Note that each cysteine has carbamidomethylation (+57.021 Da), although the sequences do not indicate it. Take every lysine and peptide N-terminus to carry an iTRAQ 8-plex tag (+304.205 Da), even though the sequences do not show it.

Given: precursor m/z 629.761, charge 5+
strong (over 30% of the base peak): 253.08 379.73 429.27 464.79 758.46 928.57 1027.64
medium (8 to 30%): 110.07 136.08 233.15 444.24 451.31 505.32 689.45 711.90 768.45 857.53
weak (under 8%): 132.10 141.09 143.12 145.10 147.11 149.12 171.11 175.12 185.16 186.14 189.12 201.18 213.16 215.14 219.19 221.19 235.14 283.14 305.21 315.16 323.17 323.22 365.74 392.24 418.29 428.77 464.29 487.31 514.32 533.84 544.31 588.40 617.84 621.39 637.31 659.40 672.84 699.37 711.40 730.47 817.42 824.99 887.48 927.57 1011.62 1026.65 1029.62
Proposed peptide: SKLEGPSDLIVYFSLPDSHK
Conf.: good, 90%
Molecular formula: C123[13C]21H230N33[15N]3O41
Cleavages seen: 10 of 19
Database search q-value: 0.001
From protein: Basement membrane-specific heparan sulfate proteoglycan core protein (C7M84_024880, A0A3R7MHL2)
Protein positions: 394-413
Species: Penaeus vannamei
Observed mass: 3143.769 Da
Fragment annotation:
451.31: y1
887.48: y5
444.24: y5²⁺
544.31: y7²⁺
617.84: y8²⁺
699.37: y9²⁺
392.24: b1
533.84: b4²⁺
711.90: b8²⁺
768.45: b9²⁺
824.99: b10²⁺
110.07: immonium H
136.08: immonium Y

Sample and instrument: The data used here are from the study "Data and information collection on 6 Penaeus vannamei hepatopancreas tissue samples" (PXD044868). This sample is of Penaeus vannamei origin. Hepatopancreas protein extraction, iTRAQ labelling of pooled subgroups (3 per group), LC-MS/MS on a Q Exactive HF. Recorded for this sample: material: hepatopancreas; treatment: white spot syndrome virus infection; time: 12 h post infection. Digestion protease: trypsin. Mass spectrometer used: Q Exactive HF.